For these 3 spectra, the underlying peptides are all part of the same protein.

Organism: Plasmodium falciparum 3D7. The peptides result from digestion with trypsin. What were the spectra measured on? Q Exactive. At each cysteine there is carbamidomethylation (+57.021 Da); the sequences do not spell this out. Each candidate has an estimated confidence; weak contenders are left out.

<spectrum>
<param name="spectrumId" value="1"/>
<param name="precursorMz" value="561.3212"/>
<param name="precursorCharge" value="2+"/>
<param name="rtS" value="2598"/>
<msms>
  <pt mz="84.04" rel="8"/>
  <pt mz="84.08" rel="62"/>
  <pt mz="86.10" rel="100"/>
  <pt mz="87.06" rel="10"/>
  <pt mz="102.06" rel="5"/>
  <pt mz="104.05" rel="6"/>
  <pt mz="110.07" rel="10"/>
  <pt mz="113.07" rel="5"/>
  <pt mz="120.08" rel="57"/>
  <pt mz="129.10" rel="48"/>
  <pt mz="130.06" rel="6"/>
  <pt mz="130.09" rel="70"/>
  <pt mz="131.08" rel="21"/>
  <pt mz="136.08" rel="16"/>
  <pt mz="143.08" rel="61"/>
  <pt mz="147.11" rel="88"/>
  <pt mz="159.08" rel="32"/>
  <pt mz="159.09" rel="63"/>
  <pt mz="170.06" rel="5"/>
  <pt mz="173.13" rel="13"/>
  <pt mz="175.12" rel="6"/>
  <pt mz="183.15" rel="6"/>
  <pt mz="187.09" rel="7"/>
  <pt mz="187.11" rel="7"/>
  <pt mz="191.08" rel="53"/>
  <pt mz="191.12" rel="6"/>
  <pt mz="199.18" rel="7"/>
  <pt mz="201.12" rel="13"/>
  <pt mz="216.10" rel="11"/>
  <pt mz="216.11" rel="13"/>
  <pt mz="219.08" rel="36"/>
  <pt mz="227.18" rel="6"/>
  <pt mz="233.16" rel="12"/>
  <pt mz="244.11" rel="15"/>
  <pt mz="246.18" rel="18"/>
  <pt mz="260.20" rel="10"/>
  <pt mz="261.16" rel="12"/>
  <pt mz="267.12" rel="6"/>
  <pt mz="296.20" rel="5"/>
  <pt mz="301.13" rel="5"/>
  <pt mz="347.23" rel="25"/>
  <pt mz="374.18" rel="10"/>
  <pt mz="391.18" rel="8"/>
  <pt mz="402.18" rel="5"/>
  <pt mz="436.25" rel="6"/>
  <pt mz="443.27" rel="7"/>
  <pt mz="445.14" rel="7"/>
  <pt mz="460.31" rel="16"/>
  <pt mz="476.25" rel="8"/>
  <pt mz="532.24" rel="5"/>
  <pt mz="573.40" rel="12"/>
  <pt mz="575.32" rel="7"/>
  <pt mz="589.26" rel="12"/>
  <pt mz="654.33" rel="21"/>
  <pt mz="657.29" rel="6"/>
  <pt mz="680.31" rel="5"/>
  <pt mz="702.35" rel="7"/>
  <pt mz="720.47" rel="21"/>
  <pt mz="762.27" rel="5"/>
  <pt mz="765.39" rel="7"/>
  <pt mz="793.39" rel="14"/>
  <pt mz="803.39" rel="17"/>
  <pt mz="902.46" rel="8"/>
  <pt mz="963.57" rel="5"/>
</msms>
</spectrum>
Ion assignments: {"y1 +K": 147.11, "y2 +I": 260.20, "y3 +S": 347.23, "y4 +I": 460.31, "y5 +I": 573.40, "y6 +F": 720.47, "y8 +GW": 963.57, "b2 +TG": 159.08, "b3 +G": 216.10, "b4 +W": 402.18, "y1-H2O": 129.10, "y1-NH3": 130.09, "a2": 131.08, "a4": 374.18, "int IS-CO": 173.13, "int II-CO": 199.18, "int IS": 201.12, "int GW-CO": 216.11, "int II": 227.18, "int FI-CO": 233.16, "int GW": 244.11, "int FI": 261.16, "int GGW": 301.13, "int GWF": 391.18, "imm. K-NH3": 84.08, "imm. L/I": 86.10, "imm. F": 120.08, "imm. W": 159.09}
Candidate sequences:
1) TGGWFIISIK (0.99)

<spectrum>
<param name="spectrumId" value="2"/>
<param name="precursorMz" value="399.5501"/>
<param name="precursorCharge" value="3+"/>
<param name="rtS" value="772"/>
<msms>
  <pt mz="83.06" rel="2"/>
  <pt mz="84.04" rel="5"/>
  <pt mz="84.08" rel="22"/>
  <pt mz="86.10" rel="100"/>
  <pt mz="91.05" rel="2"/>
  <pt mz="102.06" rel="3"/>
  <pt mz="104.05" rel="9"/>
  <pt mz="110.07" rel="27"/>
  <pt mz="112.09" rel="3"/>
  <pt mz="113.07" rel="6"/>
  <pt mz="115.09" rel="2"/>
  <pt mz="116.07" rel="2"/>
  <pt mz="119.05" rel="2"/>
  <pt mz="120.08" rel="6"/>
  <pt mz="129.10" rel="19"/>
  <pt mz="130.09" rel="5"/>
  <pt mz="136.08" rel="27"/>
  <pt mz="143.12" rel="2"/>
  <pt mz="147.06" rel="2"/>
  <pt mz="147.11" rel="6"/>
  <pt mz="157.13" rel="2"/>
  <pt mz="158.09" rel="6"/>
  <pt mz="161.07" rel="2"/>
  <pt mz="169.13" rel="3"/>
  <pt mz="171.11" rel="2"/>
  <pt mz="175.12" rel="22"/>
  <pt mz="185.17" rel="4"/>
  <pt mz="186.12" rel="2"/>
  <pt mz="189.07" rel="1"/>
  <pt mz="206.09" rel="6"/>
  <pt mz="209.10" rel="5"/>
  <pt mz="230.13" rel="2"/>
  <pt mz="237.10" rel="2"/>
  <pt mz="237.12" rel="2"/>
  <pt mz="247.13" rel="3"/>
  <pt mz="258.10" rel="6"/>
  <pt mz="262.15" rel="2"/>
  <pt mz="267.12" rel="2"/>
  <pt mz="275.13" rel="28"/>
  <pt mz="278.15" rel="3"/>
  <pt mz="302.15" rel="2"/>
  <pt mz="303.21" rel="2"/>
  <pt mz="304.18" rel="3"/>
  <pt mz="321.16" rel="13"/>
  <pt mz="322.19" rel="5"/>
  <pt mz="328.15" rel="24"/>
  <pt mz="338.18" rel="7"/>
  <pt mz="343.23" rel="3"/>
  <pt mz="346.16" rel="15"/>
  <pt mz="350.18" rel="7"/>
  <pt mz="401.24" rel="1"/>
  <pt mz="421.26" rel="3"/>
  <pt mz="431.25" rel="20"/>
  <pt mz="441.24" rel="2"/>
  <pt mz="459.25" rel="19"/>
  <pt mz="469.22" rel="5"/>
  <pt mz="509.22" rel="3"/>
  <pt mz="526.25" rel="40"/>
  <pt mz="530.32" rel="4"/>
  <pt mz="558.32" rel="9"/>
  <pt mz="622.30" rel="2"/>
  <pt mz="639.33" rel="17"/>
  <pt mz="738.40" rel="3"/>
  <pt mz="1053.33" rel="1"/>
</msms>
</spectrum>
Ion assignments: {"y1 +R": 175.12, "y2 +Y": 338.18, "y3 +M": 469.22, "y4 +G": 526.25, "y5 +L": 639.33, "y6 +V": 738.40, "b2 +HH": 275.13, "b3 +A": 346.16, "b4 +I": 459.25, "b4 2+": 230.13, "b5 +V": 558.32, "y1-NH3": 158.09, "y2-NH3": 321.16, "y4-NH3": 509.22, "y5-NH3": 622.30, "b3-H2O": 328.15, "b4-H2O": 441.24, "a2": 247.13, "a4": 431.25, "a5": 530.32, "int LG-CO": 143.12, "int GM-CO": 161.07, "int LG": 171.11, "int GM": 189.07, "int HA": 209.10, "int LGM": 302.15, "int HAI": 322.19, "int HAIV": 421.26, "imm. L/I": 86.10, "imm. M": 104.05, "imm. H": 110.07, "imm. R-NH3": 112.09, "imm. Y": 136.08}
Candidate sequences:
1) HHAIVLGMYR (0.99)

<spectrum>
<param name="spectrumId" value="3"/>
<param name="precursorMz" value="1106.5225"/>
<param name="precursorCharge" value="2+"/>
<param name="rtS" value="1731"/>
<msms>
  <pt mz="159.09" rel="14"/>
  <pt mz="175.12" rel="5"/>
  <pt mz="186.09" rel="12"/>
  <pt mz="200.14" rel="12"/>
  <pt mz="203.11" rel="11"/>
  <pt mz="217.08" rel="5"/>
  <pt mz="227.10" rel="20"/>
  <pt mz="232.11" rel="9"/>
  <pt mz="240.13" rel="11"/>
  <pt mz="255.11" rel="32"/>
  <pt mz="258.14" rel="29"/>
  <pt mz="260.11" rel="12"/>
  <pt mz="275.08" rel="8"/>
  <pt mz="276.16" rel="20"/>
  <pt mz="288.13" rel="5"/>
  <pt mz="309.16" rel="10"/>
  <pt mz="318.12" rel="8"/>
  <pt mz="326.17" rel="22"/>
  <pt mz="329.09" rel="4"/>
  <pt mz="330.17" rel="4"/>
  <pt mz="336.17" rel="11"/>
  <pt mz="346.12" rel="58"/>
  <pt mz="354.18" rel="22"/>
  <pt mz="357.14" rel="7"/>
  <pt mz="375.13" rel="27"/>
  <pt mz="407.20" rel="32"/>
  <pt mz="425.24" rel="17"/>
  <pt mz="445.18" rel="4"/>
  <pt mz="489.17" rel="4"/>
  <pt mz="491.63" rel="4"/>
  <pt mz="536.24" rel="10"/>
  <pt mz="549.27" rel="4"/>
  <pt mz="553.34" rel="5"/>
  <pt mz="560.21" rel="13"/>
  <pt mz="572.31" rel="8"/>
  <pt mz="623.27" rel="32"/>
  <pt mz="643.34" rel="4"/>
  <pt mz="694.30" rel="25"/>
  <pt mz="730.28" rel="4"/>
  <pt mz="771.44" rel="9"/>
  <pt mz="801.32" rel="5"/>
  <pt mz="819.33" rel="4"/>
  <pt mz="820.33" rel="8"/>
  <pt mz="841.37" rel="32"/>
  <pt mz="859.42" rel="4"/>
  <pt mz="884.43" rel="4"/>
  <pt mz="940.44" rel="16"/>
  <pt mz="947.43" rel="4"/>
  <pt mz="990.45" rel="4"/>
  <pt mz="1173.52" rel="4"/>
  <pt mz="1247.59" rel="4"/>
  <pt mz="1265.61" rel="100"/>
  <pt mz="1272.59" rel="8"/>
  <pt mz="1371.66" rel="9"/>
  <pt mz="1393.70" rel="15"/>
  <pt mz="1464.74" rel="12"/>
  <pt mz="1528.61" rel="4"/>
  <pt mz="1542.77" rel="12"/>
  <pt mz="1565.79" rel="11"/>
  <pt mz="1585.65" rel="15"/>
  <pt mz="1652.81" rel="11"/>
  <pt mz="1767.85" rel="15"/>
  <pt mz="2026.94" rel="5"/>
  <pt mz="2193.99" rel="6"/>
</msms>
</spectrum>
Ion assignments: {"y2 +EK": 276.16, "y3 +M": 407.20, "y4 +E": 536.24, "y5 +S": 623.27, "y6 +A": 694.30, "y7 +F": 841.37, "y8 +V": 940.44, "y11 +PEV": 1265.61, "y12 +K": 1393.70, "y13 +A": 1464.74, "y14 +T": 1565.79, "y15 +S": 1652.81, "y16 +D": 1767.85, "y16 2+": 884.43, "y18 +CV": 2026.94, "b2 +AN": 186.09, "b3 +C": 346.12, "b4 +V": 445.18, "b5 +D": 560.21, "b8 +STA": 819.33, "b9 +K": 947.43, "b11 +PE": 1173.52, "b12 +V": 1272.59, "b13 +V": 1371.66, "y2-H2O": 258.14, "y11-H2O": 1247.59, "b3-NH3": 329.09, "b7-H2O": 730.28, "b8-H2O": 801.32, "a3": 318.12, "int AK": 200.14, "int SE": 217.08, "int PE": 227.10, "int CV-CO": 232.11, "int CV": 260.11, "int NC": 275.08, "int PEV": 326.17, "int CVD": 375.13, "int PEVV": 425.24, "int NCVD": 489.17, "int PEVVF": 572.31, "int PEVVFA": 643.34}
Candidate sequences:
1) ANCVDSTAKPEVVFASEMEK (0.90)

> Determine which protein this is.
rRNA 2'-O-methyltransferase fibrillarin (PF3D7_1407100, Q8IM23).

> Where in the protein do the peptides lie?
TGGWFIISIK (260-269), ANCVDSTAKPEVVFASEMEK (270-289), HHAIVLGMYR (309-318).

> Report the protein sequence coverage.
40 of its 318 residues (13%).